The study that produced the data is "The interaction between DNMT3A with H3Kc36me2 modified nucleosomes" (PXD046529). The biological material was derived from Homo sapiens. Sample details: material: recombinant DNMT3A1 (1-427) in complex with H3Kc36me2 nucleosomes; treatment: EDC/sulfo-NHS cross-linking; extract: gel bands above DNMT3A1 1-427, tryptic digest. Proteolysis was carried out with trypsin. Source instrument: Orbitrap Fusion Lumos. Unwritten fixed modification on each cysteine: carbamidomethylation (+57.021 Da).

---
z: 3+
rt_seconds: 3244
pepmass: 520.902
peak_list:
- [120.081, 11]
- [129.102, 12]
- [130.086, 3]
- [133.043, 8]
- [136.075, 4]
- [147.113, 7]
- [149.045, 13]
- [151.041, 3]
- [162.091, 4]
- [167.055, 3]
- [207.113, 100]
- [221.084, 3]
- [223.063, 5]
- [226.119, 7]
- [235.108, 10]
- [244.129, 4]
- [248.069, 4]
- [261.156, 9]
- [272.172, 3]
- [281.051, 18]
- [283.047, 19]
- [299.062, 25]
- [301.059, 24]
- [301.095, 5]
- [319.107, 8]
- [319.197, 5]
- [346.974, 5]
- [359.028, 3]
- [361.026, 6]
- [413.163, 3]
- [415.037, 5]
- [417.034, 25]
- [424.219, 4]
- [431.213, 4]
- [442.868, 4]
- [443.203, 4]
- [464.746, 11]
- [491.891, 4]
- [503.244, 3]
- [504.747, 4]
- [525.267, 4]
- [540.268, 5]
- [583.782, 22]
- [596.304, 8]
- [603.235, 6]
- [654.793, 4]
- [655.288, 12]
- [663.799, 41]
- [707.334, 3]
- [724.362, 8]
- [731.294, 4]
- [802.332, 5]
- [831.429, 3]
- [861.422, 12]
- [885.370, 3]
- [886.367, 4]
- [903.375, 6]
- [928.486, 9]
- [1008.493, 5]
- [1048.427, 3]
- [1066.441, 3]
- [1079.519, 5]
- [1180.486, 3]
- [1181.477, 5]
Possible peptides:
1) SFCSAFHQATYNK (almost certain, 99%)
Calculated mass: 1559.6827 Da
Intensity explained: 58%
Backbone bonds with an ion: 12 of 12
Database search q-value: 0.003
Measured neutral mass: 1559.684 Da
Cleavage: one end was not made by the enzyme
Residues whose order the peaks leave open: none
Labelled peaks: y1 (147.11) | y2 (261.16) | y3 (424.22) | y4 (525.27) | y5 (596.30) | y6 (724.36) | y7 (861.42) | y7++ (431.21) | y8 (1008.49) | y8++ (504.75) | y9 (1079.52) | y9++ (540.27) | y10++ (583.78) | y11++ (663.80) | y11+++ (442.87) | y12+++ (491.89) | b2 (235.11) | y1-H2O (129.10) | y1-NH3 (130.09) | y2-NH3 (244.13) | y6-NH3 (707.33) | y11-H2O++ (654.79) | y11-NH3++ (655.29) | a2 (207.11) | int(CS) (248.07) | int(CSA-H2O) (301.10) | int(CSA) (319.11) | int(SAFH) (443.20) | F immonium (120.08) | C(cam) immonium (133.04) | Y immonium (136.08)